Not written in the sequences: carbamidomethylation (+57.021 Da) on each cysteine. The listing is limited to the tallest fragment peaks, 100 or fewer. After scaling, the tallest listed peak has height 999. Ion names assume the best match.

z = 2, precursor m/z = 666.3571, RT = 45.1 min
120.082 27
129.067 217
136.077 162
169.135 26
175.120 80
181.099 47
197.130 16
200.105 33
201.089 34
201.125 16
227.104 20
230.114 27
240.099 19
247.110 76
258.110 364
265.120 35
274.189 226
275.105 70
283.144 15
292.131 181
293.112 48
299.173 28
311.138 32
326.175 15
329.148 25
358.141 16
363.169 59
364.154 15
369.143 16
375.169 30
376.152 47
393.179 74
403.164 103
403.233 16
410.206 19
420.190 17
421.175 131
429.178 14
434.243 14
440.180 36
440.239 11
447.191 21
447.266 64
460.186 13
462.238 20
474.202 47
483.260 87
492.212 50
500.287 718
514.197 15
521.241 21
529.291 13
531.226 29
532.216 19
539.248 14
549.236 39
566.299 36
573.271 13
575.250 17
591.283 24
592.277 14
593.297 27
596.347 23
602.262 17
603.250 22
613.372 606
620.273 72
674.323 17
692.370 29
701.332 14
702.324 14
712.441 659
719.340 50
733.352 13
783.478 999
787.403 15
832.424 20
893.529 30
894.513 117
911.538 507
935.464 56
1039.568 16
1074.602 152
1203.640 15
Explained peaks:
  129.067 b(2)
  136.077 Y immonium
  175.120 y(1)
  200.105 int QA
  201.089 int AE
  227.104 int PE
  230.114 a(3)
  240.099 b(3)-H2O
  258.110 b(3)
  274.189 y(2)
  292.131 int YQ
  299.173 int QAV
  326.175 int PEV
  363.169 int YQA
  364.154 int AEY
  393.179 a(4)
  403.164 b(4)-H2O
  403.233 y(3)
  421.175 b(4)
  447.266 y(8)-H2O^2
  462.238 int YQAV
  483.260 y(4)-NH3
  492.212 int AEYQ
  500.287 y(4)
  521.241 a(5)
  529.291 y(9)-NH3^2
  531.226 b(5)-H2O
  549.236 b(5)
  592.277 a(6)
  596.347 y(5)-NH3
  602.262 b(6)-H2O
  603.250 b(6)-NH3
  613.372 y(5)
  620.273 b(6)
  701.332 b(7)-H2O
  712.441 y(6)
  719.340 b(7)
  783.478 y(7)
  832.424 b(8)
  893.529 y(8)-H2O
  894.513 y(8)-NH3
  911.538 y(8)
  1074.602 y(9)
  1203.640 y(10)
Candidates:
* GAEYQAVLPEVR, 0.99
Elemental formula: C59H94N16O19
Monoisotopic mass: 1330.6881 Da
Matched intensity: 85%
Bonds covered: 10 of 11
Species: Homo sapiens
Observed mass: 1330.700 Da

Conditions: The biological material was derived from Homo sapiens. Peptides were fragmented with HCD.